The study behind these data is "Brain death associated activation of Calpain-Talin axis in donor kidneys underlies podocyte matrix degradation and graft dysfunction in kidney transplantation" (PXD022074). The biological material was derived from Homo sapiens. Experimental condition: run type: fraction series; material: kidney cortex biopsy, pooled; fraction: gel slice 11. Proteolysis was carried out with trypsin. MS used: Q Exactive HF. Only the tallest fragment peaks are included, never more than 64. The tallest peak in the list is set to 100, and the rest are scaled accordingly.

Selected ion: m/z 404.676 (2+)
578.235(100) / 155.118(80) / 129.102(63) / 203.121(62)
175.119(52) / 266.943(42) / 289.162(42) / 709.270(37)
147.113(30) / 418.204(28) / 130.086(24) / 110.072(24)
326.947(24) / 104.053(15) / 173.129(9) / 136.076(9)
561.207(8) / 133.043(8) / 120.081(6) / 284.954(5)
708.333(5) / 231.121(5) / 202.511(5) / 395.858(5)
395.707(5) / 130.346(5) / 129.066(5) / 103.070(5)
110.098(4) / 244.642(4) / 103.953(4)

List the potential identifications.
VMC(cam)EGGR, 0.99

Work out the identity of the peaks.
104.053  immonium M
133.043  immonium C(cam)
175.119  y1
203.121  a2
289.162  y3
418.204  y4
561.207  y5-NH3
578.235  y5
709.270  y6

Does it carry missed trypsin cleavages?
None present.